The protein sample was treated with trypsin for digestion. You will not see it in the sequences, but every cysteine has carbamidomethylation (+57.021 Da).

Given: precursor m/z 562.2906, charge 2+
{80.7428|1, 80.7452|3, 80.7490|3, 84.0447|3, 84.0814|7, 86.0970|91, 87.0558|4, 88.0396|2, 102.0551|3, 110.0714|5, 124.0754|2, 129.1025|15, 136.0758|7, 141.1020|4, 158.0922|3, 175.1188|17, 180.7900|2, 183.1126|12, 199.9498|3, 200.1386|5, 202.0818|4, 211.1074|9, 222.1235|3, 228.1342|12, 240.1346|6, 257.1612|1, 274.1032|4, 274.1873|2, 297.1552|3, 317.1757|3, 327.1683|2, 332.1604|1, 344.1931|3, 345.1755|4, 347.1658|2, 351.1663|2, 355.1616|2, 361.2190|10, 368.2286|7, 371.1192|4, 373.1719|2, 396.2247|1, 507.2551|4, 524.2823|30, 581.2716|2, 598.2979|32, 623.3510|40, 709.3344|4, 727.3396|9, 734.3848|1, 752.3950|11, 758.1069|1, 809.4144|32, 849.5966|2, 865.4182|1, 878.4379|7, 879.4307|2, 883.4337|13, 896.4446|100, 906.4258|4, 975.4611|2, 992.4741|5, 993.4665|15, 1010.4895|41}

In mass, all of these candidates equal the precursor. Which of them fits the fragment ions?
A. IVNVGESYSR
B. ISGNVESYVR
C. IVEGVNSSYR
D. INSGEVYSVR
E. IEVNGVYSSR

Chosen: D (INSGEVYSVR). Matches (b and y ions) = 2 for A, 6 for B, 2 for C, 10 for D and 2 for E.

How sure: 0.99
Fragment assignments: {"896.4446": "y8", "86.0970": "immonium L/I", "1010.4895": "y9", "623.3510": "y5", "809.4144": "y7", "524.2823": "y4", "175.1188": "y1", "993.4665": "y9-NH3", "228.1342": "b2", "752.3950": "y6", "361.2190": "y3", "211.1074": "b2-NH3", "136.0758": "immonium Y", "878.4379": "y8-H2O", "992.4741": "y9-H2O", "200.1386": "a2", "274.1032": "internal-SGE", "202.0818": "internal-NS", "87.0558": "immonium N", "507.2551": "y4-NH3", "102.0551": "immonium E", "158.0922": "y1-NH3", "344.1931": "y3-NH3", "297.1552": "b3-H2O", "84.0447": "immonium E-H2O", "274.1873": "y2", "373.1719": "internal-SGEV", "355.1616": "b4-NH3", "257.1612": "y2-NH3", "734.3848": "y6-H2O"}